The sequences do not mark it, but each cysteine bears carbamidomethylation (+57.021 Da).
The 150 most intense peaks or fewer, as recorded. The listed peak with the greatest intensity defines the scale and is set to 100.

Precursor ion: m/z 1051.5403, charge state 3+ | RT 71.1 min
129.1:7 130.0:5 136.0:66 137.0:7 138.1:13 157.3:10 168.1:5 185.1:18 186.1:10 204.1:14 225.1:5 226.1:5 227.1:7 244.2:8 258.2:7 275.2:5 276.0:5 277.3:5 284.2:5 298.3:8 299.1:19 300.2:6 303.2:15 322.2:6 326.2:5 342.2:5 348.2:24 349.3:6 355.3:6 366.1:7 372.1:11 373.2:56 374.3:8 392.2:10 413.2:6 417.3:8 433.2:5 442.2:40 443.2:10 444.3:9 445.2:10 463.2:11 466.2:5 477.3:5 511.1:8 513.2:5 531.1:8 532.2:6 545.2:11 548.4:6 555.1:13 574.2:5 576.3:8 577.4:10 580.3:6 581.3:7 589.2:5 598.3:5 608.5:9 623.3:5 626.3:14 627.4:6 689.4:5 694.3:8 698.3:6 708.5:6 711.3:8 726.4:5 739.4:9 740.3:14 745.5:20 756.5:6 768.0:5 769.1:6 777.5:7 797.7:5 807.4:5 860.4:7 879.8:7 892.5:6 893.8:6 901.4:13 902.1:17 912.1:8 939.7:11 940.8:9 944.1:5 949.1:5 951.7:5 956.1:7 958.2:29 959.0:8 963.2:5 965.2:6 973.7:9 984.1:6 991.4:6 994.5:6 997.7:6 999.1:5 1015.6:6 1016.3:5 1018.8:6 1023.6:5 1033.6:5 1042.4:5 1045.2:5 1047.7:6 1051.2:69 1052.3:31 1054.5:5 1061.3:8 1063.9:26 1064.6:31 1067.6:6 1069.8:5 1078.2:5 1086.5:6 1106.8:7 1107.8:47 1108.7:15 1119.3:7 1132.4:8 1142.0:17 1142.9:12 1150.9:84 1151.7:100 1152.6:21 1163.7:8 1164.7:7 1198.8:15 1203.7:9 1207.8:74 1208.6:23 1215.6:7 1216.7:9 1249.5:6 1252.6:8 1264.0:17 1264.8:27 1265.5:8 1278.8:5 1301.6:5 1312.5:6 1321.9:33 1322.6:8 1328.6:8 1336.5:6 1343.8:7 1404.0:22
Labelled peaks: [(373.2, "y3 +PQ[+0.9840]K"), (545.2, "y5 +TA"), (745.5, "y7 +TV"), (860.4, "y8 +D"), (973.7, "y9 +L"), (1086.5, "y10 +L"), (1215.6, "y11 +E"), (1343.8, "y12 +K"), (901.4, "y16^2+"), (958.2, "y17^2+ +I"), (1015.6, "y18^2+ +D"), (1107.8, "y20^2+ +SP"), (1150.9, "y21^2+ +S"), (1207.8, "y22^2+ +I"), (1321.9, "y24^2+ +DL"), (185.1, "b2 +AL"), (348.2, "b3 +Y"), (626.3, "b5 +YD"), (739.4, "b6 +L"), (157.3, "a2"), (608.5, "y11^2+ or b5-18"), (136.0, "Y immonium"), (374.3, "y3 M+1")]
Proposed peptide: ALYYDLISSPDIHGTYKELLDTVTAPQ[+0.9840]K
P(correct): 0.95
Chemical formula: C144H222N32O47
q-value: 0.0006
Source protein: Pigment epithelium-derived factor (SERPINF1, P36955)
Residues: 107-134
Measured neutral mass: 3151.599 Da
Order not shown by the fragments: A1-L2, S9-P10, H13-Y16, T22-V23, T24-A25, P26-K28

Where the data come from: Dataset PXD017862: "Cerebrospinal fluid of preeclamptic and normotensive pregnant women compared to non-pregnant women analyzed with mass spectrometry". Origin (species): Homo sapiens. Sample conditions: material: cerebrospinal fluid; clinical group: non-pregnant. Digestion enzyme: trypsin. For these measurements the instrument was Orbitrap Fusion Lumos and fragmentation was done by HCD. Low-resolution MS/MS; allow 0.5 m/z on fragment masses.